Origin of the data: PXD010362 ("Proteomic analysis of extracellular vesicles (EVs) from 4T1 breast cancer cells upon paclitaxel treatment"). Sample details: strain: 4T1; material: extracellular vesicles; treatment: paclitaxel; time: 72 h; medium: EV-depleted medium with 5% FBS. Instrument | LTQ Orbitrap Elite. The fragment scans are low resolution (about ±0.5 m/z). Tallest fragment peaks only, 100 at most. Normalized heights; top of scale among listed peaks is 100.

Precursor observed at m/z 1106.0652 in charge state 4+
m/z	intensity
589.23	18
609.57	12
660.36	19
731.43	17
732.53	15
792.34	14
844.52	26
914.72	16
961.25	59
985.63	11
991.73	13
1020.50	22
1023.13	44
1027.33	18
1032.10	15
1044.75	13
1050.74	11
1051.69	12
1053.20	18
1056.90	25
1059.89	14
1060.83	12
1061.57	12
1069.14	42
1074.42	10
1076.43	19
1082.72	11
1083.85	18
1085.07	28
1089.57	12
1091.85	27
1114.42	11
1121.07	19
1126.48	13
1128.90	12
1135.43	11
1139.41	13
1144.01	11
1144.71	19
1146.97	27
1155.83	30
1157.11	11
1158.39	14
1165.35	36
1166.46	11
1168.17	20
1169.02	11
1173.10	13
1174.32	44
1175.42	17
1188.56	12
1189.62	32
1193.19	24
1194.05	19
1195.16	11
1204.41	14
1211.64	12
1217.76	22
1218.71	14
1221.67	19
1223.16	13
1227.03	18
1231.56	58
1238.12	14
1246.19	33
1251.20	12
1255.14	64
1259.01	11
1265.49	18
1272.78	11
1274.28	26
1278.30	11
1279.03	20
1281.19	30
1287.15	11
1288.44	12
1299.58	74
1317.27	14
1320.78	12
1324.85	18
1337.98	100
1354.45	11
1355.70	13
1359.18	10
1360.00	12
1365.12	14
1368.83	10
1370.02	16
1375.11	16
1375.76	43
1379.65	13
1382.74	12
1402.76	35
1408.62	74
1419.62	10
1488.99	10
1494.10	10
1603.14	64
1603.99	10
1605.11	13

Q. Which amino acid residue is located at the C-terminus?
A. R = arginine.

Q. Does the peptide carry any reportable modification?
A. Yes, report carbamidomethylation on C6.

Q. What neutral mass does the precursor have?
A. 4420.232 Da, which is the difference m/z − 1.00728 multiplied by 4.

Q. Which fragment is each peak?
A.
y(5): 589.23
y(6) +A: 660.36
y(7) +A: 731.43
y(8) +I: 844.52
y(9) +F: 991.73
y(11) +PE: 1217.76
y(25)+++: 961.25
y(26)+++ +W: 1023.13
b(10): 1114.42
b(12) +QL: 1355.70
b(27)++: 1603.14
b(27)+++: 1069.14
y(11) isotope: 1218.71

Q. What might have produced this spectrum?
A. AQVLDC(cam)GLQEQLWPHMESLRPRPSVYIPEFIAANQTAR [99%]

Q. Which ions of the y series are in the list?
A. y5, y6, y7, y8, y9, y11, y25 and y26.

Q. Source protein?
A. Inositol-3-phosphate synthase 1 (Isyna1, Q9JHU9), residues 154 to 191.